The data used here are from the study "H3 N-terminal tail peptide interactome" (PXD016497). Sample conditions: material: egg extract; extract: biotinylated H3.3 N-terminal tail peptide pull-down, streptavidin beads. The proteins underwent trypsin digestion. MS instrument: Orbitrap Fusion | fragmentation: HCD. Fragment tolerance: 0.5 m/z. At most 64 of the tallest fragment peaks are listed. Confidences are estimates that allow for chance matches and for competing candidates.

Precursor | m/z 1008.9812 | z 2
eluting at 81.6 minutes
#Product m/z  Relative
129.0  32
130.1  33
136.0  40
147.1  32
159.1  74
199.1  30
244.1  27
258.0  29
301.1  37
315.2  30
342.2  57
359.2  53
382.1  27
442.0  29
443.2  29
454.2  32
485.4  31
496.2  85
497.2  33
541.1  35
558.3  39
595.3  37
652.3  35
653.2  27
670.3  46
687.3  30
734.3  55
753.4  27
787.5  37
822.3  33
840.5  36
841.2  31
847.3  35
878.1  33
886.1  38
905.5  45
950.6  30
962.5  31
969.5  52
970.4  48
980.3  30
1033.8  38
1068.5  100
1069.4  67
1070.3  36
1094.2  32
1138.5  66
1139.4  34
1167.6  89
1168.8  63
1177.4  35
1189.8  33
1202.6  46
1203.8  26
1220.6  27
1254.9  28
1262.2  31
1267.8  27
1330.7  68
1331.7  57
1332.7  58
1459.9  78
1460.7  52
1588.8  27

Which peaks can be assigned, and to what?
147.1 y(1); 496.2 y(4); 595.3 y(5); 652.3 y(6); 753.4 y(7); 840.5 y(8); 969.5 y(9); 485.4 y(9)^2+; 1068.5 y(10); 1167.6 y(11); 1330.7 y(12); 1459.9 y(13); 244.1 b(2); 359.2 b(3); 558.3 b(6); 687.3 b(7); 1177.4 b(11); 129.0 y(1)-18; 136.0 imm(Y); 497.2 y(4) isotope; 1069.4 y(10) isotope; 1168.8 y(11) isotope; 1331.7 y(12) isotope; 1460.7 y(13) isotope

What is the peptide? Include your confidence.
WGDAGAEYVVESTGVFTTK (0.99)

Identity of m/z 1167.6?
The peak at m/z 1167.6 comes from y(11), that is, the last 11 residues (VVESTGVFTTK), charge 1+.

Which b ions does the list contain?
b2, b3, b6, b7 and b11.